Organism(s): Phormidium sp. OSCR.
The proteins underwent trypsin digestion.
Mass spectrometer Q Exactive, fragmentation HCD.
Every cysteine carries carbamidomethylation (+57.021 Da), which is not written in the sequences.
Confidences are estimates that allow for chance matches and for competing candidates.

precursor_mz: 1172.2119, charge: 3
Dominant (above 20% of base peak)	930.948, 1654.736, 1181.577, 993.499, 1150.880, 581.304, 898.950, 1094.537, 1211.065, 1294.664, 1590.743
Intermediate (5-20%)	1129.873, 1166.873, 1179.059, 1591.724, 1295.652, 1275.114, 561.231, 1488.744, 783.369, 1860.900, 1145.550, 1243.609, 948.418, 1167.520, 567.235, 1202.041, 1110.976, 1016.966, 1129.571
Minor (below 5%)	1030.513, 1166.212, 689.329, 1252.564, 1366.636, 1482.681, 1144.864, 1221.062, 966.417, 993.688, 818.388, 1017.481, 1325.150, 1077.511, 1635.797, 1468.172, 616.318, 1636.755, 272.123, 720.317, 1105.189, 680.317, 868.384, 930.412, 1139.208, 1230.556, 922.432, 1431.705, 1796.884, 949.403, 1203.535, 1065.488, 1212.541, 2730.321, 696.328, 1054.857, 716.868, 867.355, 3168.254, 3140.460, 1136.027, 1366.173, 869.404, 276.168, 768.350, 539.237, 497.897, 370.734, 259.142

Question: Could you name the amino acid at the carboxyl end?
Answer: Arginine (R)

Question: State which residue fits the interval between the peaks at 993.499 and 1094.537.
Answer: The difference is 101.038, which corresponds to threonine (T), residue mass 101.048.

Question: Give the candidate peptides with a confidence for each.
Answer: TTSTSNQM(+15.99)VKPYQGDPQM(+15.99)GHLSTPISDSAFTR - 99%

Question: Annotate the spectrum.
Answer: 930.948 is y17++ | 1654.736 is b15 | 1181.577 is y11 | 993.499 is y9 | 1150.880 is prec-CH4SO+++ | 581.304 is y5 | 898.950 is y17-CH4SO++ | 1094.537 is y10 | 1211.065 is b22++ | 1294.664 is y12 | 1590.743 is b15-CH4SO | 1275.114 is y23++ | 561.231 is int. PYQGD | 1488.744 is y14 | 783.369 is y7 | 1860.900 is y17 | 948.418 is b9-H2O | 1167.520 is b21++ | 567.235 is int. PQM(+15.99)GH | 1202.041 is b22-H2O++ | 1110.976 is b20++ | 1016.966 is y19++ | 1030.513 is b10-CH4SO | 1166.212 is prec-H2O+++ | 1252.564 is b23-H2O++ | 1366.636 is b25++ | 1482.681 is b13 | 966.417 is b9 | 818.388 is y15++ | 1077.511 is y10-NH3 | 1635.797 is y15 | 1636.755 is b15-H2O | 272.123 is b3-H2O | 720.317 is b7 | 680.317 is int. PQM(+15.99)GHL | 922.432 is y17-NH3++ | 1431.705 is y13 | 1796.884 is y17-CH4SO | 949.403 is b9-NH3 | 696.328 is y6 | 867.355 is b8 | 276.168 is y2 | 259.142 is y2-NH3

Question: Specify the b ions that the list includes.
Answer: b7, b8, b9, b13, b15, b20, b21, b22 and b25.